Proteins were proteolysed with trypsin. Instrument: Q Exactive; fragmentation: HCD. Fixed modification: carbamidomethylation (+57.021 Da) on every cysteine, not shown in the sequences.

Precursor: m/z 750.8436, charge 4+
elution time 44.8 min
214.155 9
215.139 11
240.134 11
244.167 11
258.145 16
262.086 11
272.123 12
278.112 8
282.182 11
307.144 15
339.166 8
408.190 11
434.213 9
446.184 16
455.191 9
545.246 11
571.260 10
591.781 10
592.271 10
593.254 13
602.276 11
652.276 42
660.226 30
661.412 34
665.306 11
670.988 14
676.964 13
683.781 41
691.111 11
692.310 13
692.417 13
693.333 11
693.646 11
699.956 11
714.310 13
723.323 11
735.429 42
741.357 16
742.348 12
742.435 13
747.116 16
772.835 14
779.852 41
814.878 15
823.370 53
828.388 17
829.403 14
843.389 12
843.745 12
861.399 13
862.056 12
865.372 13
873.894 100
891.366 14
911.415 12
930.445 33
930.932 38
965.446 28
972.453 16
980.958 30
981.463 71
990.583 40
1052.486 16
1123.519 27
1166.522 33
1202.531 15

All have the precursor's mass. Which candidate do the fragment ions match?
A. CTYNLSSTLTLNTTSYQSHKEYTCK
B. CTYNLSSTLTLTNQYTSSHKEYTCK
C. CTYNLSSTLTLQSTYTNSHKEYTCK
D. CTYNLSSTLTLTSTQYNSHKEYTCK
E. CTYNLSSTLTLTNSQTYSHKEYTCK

CTYNLSSTLTLTSTQYNSHKEYTCK, labeled D. Ion types: b and y; matched: 11 for A, 12 for B, 12 for C, 14 for D and 12 for E.

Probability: 99%
Annotation: {"307.14": "y2", "408.19": "y3", "571.26": "y4", "828.39": "y6", "965.45": "y7", "1052.49": "y8", "1166.52": "y9", "665.31": "y10++", "779.85": "y12++", "823.37": "y13++", "873.89": "y14++", "980.96": "y16++", "262.09": "b2", "652.28": "b5", "865.37": "y14-NH3++", "972.45": "y16-NH3++", "1123.52": "b10-H2O"}